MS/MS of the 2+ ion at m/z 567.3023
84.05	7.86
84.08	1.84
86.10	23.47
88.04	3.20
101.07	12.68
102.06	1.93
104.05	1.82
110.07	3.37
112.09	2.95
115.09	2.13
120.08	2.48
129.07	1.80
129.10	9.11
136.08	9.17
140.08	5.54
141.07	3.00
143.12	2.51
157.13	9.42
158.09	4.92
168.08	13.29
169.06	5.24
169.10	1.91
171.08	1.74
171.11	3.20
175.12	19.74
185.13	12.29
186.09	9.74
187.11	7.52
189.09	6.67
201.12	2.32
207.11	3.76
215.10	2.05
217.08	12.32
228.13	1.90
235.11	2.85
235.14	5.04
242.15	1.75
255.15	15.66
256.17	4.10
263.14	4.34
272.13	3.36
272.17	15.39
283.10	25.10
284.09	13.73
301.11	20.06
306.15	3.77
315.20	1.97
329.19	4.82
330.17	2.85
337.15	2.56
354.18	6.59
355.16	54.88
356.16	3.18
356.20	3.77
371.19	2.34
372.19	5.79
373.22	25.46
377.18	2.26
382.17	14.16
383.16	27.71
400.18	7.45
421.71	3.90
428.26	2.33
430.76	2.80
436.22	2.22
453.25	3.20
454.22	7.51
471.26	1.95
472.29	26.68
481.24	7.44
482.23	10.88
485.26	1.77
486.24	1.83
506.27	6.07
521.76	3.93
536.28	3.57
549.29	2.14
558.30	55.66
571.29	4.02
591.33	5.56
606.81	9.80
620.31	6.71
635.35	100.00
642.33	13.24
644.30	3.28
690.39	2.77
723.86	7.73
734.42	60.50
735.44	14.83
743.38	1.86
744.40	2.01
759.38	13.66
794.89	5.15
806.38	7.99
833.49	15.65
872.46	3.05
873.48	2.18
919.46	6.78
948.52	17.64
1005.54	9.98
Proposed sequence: QGDVVYVTPR
Confidence in the match: 0.99
Monoisotopic mass: 1132.5877 Da
Mass error: +2.1 ppm
Intensity explained: 63%
Bond coverage: 9 of 9
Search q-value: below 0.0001
Protein: FMNH2-utilizing oxygenase (FRAAL4885, Q0RG63)
Neutral mass: 1132.590 Da
Fragment matches: Imm-Q-NH3 at 84.05; Imm-D at 88.04; a1 at 101.07; Imm-R-NH3 at 112.09; Imm-Y at 136.08; a2 at 158.09; b2-H2O at 168.08; b2-NH3 at 169.06; y1 at 175.12; b2 at 186.09; internal DV-CO at 187.11; internal VT at 201.12; internal DV at 215.10; internal VY-CO at 235.14; y2-NH3 at 255.15; internal VY at 263.14; internal GDV at 272.13; y2 at 272.17; b3-H2O at 283.10; b3-NH3 at 284.09; b3 at 301.11; y3-NH3 at 356.20; internal GDVV at 371.19; a4 at 372.19; y3 at 373.22; b4-H2O at 382.17; b4-NH3 at 383.16; b4 at 400.18; y4 at 472.29; b5-H2O at 481.24; b5-NH3 at 482.23; prec-H2O++ at 558.30; y5 at 635.35; b6-H2O at 644.30; y6 at 734.42; b7-H2O at 743.38; y7 at 833.49; y8 at 948.52; y9 at 1005.54

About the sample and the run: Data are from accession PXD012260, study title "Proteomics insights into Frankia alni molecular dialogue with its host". Organism of origin: Frankia alni ACN14a. Recorded for this sample: strain: ACN14a. Digestion of the proteins employed trypsin. Instrument used: Q Exactive.